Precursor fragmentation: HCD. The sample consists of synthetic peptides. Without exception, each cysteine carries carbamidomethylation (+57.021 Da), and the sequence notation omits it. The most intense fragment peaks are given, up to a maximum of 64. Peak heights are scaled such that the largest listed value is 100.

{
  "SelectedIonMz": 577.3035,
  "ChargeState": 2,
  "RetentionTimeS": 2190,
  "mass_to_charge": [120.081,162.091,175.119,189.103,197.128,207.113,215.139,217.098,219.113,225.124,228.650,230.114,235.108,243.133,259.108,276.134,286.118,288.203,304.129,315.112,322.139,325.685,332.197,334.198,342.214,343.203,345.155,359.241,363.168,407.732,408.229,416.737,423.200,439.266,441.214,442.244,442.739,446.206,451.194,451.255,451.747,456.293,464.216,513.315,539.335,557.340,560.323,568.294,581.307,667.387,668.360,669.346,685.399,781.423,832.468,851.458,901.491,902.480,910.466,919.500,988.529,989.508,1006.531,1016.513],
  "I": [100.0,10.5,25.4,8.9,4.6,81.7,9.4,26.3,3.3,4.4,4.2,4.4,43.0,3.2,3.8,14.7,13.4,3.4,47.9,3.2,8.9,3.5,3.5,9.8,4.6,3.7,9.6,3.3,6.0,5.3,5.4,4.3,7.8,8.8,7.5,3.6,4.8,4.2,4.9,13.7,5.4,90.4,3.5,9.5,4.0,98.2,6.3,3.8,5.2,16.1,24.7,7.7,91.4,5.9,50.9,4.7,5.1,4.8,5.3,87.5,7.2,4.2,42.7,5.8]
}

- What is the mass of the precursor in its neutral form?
  1152.592 Da, found by subtracting 1.00728 from the m/z and multiplying the difference by 2.

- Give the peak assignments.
  120.081  Imm-F
175.119  y1
207.113  a2
217.098  b2-18
230.114  internal QT
235.108  b2
276.134  internal FQ
288.203  y2
304.129  b3-18
322.139  b3
334.198  y6-18(2+)
342.214  y3-17
343.203  y6(2+)
345.155  internal SFQ-18
359.241  y3
363.168  internal SFQ
407.732  y7-18(2+)
416.737  y7(2+)
439.266  y4-17
451.194  b4-18
456.293  y4
464.216  internal SFQT
539.335  y5-18
557.340  y5
568.294  p-18(2+)
667.387  y6-18
685.399  y6
832.468  y7
901.491  y8-18
902.480  y8-17
919.500  y8
988.529  y9-18
989.508  y9-17
1006.531  y9

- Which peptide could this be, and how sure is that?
  FSSFQTPALR
How sure: 0.99